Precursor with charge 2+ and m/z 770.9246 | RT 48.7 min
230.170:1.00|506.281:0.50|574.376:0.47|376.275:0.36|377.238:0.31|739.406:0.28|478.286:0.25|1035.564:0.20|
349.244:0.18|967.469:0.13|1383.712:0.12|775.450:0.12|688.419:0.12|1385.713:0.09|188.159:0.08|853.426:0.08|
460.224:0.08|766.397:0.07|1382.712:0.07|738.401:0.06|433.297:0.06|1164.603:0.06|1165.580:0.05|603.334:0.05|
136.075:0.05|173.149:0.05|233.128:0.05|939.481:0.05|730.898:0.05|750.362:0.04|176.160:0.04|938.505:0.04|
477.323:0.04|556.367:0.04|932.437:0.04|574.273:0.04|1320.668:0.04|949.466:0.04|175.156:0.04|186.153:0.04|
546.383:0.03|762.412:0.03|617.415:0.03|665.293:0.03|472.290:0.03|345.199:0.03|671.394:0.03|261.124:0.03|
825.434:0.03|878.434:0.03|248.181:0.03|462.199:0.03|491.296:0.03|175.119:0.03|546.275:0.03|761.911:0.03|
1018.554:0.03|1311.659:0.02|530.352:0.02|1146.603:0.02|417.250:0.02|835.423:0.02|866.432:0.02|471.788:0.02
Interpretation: [TMT6plex]-FEPYSNPTK[TMT6plex] (high)
Explained intensity: 73%; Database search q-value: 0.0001; Source protein: Heterogeneous nuclear ribonucleoprotein M (Hnrnpm, Q9D0E1); Protein positions: 60-68; Measured neutral mass: 1539.835 Da; Residues whose order the peaks leave open: none
Fragment matches: 230.170 (tag ion) | 506.281 (b2) | 574.376 (y3) | 376.275 (y1) | 377.238 (b1) | 478.286 (a2) | 1035.564 (y7) | 349.244 (a1) | 967.469 (b6) | 775.450 (y5) | 688.419 (y4) | 853.426 (b5) | 766.397 (b4) | 738.401 (a4) | 1164.603 (y8) | 1165.580 (b8) | 603.334 (b3) | 136.075 (immonium Y) | 233.128 (internal-PY-CO) | 939.481 (a6) | 477.323 (y2) | 556.367 (y3-H2O) | 949.466 (b6-H2O) | 762.412 (precursor-NH3 2+) | 671.394 (y4-NH3) | 261.124 (internal-PY) | 825.434 (a5) | 462.199 (internal-PYSN) | 761.911 (precursor-H2O 2+) | 1146.603 (y8-H2O) | 835.423 (b5-H2O)

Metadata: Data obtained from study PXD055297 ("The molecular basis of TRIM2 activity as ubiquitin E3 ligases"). The study covers Homo sapiens and Mus musculus. Sample conditions: method: TMT isobaric labelling, high pH reversed-phase fractionation, nanoLC-MS/MS DDA; fraction: fraction 11. Digest: trypsin. Fragmentation: HCD.